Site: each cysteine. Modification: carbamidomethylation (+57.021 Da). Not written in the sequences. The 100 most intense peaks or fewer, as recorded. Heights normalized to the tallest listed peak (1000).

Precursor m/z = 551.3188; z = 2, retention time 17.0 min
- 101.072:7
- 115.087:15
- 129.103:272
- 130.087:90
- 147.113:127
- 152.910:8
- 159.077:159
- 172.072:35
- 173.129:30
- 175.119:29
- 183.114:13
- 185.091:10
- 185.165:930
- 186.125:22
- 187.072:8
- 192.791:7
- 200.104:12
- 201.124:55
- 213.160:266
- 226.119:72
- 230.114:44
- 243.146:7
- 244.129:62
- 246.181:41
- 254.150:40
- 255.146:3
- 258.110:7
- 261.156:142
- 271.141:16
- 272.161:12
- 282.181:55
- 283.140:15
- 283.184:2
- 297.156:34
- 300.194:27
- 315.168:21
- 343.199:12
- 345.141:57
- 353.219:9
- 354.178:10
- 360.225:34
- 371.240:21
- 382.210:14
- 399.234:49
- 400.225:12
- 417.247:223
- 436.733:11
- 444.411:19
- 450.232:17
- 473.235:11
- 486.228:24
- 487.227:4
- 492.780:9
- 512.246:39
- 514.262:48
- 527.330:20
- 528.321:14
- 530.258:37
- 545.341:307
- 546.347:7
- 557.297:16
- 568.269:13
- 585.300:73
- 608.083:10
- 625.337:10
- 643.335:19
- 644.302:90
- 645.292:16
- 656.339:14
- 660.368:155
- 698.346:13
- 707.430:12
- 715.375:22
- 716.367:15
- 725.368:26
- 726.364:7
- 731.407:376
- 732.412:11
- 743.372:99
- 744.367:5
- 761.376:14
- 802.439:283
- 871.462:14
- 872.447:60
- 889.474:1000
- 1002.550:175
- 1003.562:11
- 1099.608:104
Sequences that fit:
  VLSAADKGNVK (0.99)
PTMs: none | Share of listed intensity explained: 78% | Bond coverage: 9 of 10 | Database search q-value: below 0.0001 | Source protein: Hemoglobin subunit alpha (HBA, P01966) | Residues: 2-12 | Observed mass: 1100.623 Da
Identified fragments: y1-18 at 129.103 | y1-17 at 130.087 | y1 at 147.113 | int SA at 159.077 | int GN at 172.072 | int LS-28 at 173.129 | int LS-18 at 183.114 | a2 at 185.165 | int KG at 186.125 | int AD at 187.072 | int LS at 201.124 | b2 at 213.160 | int SAA at 230.114 | int DK at 244.129 | y2 at 246.181 | int LSA-18 at 254.150 | int AAD at 258.110 | int GNV at 271.141 | int LSA at 272.161 | b3-18 at 282.181 | b3-18 iso1 at 283.184 | b3 at 300.194 | int ADK at 315.168 | b7^2+ at 343.199 | int SAAD at 345.141 | b4-18 at 353.219 | y3 at 360.225 | y4-18 at 399.234 | y4 at 417.247 | y10-18^2+ at 492.780 | y5-17 at 528.321 | y5 at 545.341 | y5 iso1 at 546.347 | b6 at 557.297 | y6 at 660.368 | y7 at 731.407 | y7 iso1 at 732.412 | y8 at 802.439 | y9-18 at 871.462 | y9-17 at 872.447 | y9 at 889.474

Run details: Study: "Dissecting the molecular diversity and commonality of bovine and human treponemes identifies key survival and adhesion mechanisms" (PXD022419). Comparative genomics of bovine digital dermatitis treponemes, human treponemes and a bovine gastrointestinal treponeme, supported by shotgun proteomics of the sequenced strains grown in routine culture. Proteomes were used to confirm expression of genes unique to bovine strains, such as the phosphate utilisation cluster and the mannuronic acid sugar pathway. Protease for the digest: trypsin. Which instrument? Q Exactive.